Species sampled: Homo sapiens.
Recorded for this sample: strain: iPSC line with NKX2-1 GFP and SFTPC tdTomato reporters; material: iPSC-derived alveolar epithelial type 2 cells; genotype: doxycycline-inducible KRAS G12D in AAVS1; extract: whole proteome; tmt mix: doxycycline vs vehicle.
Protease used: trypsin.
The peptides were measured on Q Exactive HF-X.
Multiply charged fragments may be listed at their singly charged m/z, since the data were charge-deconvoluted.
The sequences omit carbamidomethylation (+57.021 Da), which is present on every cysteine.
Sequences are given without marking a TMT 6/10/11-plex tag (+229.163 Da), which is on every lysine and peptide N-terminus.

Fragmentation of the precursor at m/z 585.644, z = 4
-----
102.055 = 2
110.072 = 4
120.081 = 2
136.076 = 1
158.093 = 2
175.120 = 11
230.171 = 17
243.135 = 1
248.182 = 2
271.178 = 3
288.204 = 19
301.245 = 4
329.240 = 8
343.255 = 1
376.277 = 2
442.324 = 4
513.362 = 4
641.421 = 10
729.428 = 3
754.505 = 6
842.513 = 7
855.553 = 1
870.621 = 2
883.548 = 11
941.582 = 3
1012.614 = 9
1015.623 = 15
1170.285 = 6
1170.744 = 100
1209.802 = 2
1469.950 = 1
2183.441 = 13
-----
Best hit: LGLKPLEVNAIKK
Probability: 90%
Mods: only the fixed ones; Formula: C98[13C]16H199N21[15N]4O25; Explained intensity: 14%; Bond coverage: 5 of 12; Protein match: U4/U6.U5 tri-snRNP-associated protein 1 (SART1, O43290); Position in protein: 130-142; Protein's organism: Homo sapiens; Order not fixed by the main ion series: G2-L3, P5-E7, V8-K12
Fragment ions: {"y(1)": 376.277, "y(9)": 1469.950, "b(1)": 343.255, "b(3)": 513.362, "b(4)": 870.621, "b(7)": 1209.802, "precursor++": 1170.285, "Imm-E": 102.055, "cleaved tag": 230.171}